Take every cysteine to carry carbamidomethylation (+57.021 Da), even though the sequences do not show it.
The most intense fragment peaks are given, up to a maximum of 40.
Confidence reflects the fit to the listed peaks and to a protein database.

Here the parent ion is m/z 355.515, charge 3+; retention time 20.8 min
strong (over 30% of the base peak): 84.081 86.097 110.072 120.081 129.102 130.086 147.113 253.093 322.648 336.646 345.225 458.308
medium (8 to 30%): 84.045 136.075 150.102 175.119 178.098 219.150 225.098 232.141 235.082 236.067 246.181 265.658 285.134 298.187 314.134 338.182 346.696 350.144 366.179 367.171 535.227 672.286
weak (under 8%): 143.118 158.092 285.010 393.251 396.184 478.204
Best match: LSCSSHFVK - 0.85
Modified residues: only the fixed ones
Chemical formula: C46H73N13O14S
Calculated monoisotopic mass: 1063.5121 Da
Explained intensity: 49%
Backbone bonds with an ion: 4 of 8
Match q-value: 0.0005
Source protein: Olfactory receptor 1L1 (OR1L1, Q8NH94)
Organism: Homo sapiens
Order taken from the database: L1-S5
Fragment ions: immonium K-NH3 at 84.08, immonium L/I at 86.10, immonium H at 110.07, immonium F at 120.08, y1-H2O at 129.10, y1-NH3 at 130.09, y1 at 147.11, y2 at 246.18, y4²⁺ at 265.66, b6²⁺ at 336.65, y3 at 393.25, b5 at 535.23, b6 at 672.29

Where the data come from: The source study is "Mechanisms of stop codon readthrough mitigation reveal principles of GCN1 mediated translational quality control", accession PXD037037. The study's record names Caenorhabditis elegans and Homo sapiens. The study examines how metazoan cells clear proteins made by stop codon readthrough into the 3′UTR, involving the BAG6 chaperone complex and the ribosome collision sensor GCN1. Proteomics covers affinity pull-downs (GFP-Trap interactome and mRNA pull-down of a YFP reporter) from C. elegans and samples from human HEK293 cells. The proteins were cleaved with trypsin. Peptides were fragmented with HCD and the spectra were recorded on Q Exactive HF.